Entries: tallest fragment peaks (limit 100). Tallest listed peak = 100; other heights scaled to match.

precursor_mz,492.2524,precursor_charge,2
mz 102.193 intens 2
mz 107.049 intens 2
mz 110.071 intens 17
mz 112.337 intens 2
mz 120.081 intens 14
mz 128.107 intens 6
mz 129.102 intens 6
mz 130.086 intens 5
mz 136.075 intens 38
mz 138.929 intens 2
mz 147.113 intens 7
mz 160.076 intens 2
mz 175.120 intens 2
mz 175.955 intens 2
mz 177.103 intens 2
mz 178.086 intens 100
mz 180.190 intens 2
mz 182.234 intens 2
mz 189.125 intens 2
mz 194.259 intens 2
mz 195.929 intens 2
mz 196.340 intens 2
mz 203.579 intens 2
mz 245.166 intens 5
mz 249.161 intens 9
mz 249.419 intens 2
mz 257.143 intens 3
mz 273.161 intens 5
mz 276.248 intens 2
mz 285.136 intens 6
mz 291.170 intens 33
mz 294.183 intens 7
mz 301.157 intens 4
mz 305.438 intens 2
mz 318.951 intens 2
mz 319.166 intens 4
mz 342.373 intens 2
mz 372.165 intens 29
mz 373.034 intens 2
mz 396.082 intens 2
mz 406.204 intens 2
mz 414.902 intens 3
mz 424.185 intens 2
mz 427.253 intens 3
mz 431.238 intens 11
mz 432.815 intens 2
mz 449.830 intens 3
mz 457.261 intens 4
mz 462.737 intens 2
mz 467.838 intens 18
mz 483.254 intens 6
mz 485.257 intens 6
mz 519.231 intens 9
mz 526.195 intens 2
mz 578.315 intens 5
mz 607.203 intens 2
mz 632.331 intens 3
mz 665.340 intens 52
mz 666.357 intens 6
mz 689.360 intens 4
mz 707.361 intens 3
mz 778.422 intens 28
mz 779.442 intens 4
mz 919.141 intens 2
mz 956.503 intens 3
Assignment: (ac)-YLSFHFK
Estimated confidence: 99%
Calculated monoisotopic mass: 982.4913 Da; Explained intensity: 71%; Bond coverage: 6 of 6; Protein match: Biliverdin reductase A (BLVRA, P53004); Position in protein: 228-234; Taxon: Homo sapiens; Precursor neutral mass: 982.490 Da; Residues the ladder does not order: none
Labelled peaks: 178.086 [a1+], 665.340 [y5+], 136.075 [imm. Y], 291.170 [a2+], 372.165 [int. SFH], 778.422 [y6+], 110.071 [imm. H], 120.081 [imm. F], 431.238 [y3+], 294.183 [y2+], 147.113 [y1+], 285.136 [int. FH], 483.254 [prec-H2O++], 129.102 [y1-H2O+], 578.315 [y4+], 130.086 [y1-NH3+], 319.166 [b2+], 301.157 [b2-H2O+], 406.204 [b3+]

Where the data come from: Biological source: Homo sapiens. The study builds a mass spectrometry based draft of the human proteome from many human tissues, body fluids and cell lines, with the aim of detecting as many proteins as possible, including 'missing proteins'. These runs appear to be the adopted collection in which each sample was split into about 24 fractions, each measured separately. The proteins had been digested by trypsin. Which fragmentation method? HCD.